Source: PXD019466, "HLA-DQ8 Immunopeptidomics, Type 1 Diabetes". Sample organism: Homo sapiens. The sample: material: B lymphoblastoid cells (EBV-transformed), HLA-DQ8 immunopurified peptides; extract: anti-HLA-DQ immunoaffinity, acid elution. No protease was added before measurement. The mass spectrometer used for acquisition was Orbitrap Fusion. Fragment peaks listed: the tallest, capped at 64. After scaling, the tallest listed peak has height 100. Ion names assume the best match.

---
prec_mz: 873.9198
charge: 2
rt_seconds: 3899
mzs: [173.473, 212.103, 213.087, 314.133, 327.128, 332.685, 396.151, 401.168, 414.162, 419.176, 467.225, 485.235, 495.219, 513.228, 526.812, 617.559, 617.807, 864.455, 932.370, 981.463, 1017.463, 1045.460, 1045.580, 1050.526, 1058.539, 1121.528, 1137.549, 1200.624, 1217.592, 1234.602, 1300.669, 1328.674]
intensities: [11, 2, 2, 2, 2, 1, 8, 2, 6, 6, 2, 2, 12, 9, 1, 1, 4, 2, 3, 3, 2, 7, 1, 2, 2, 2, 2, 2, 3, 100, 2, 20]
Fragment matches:
y8: 864.455
y10 +GE: 1050.526
y11 +S: 1137.549
y12 +P: 1234.602
y12^2+: 617.807
b2 +DP: 213.087
b4 +GG: 327.128
b5 +S: 414.162
b6 +V: 513.228
b5-H2O: 396.151
b6-H2O: 495.219
a6: 485.235
internal PGG: 212.103
Proposed sequence: DPGGSVPSGEASAAFERL (very likely, 90%)
Mods: none; Formula: C74H115N21O28; Monoisotopic mass: 1745.8220 Da; Precursor error: +1.7 ppm; Explained intensity: 67%; Bonds covered: 7 of 17; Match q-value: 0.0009; Species: Homo sapiens; Neutral mass: 1745.825 Da; Residues the ladder does not order: D1-P2, G9-E10, A11-L18